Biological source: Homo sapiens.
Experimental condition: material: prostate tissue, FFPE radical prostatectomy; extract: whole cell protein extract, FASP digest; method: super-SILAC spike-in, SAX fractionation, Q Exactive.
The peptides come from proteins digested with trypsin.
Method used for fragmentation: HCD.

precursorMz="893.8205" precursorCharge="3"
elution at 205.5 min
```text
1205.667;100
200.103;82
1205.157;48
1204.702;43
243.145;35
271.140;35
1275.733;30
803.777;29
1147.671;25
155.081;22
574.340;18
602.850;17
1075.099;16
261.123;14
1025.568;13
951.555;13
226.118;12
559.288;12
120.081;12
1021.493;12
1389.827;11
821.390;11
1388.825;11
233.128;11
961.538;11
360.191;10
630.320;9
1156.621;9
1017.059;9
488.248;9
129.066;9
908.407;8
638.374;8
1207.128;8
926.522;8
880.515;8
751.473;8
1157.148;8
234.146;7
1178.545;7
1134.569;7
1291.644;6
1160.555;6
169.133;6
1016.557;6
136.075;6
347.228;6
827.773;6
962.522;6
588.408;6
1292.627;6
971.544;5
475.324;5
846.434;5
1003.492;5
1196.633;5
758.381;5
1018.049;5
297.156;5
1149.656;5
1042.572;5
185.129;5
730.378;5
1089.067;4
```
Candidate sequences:
- AGAAPYVQAFDSLLAGPVAEYLKISK (confidence 0.99)
PTMs: none
Monoisotopic mass: 2678.4320 Da
Matched intensity: 83%
Backbone bonds with an ion: 19 of 25
Taxon: Homo sapiens
Stretches of unproven order: A1-G2, A9-S12, P17-V18, S25-K26
Fragment matches: 120.081: F immonium; 129.066: b(2); 136.075: Y immonium; 155.081: int. GP; 185.129: int. LA; 200.103: b(3); 226.118: int. AGP; 233.128: int. PY-CO; 234.146: y(2); 243.145: a(4); 261.123: int. PY; 271.140: b(4); 297.156: int. GAAP; 347.228: y(3); 360.191: int. PYV; 475.324: y(4); 488.248: int. PYVQ; 559.288: int. PYVQA; 574.340: y(10)++; 588.408: y(5); 602.850: y(11)++; 630.320: b(7); 638.374: y(12)++; 751.473: y(6); 758.381: b(8); 880.515: y(7); 951.555: y(8); 961.538: y(18)++; 1016.557: y(19)-H2O++; 1017.059: y(19)-NH3++; 1025.568: y(19)++; 1075.099: y(20)++; 1147.671: y(10); 1156.621: y(21)++; 1160.555: b(12)-H2O; 1178.545: b(12); 1196.633: y(22)-NH3++; 1204.702: y(11); 1205.157: y(22)++; 1205.667: y(22)++ isotope; 1275.733: y(12); 1291.644: b(13); 1388.825: y(13); 1389.827: y(13) isotope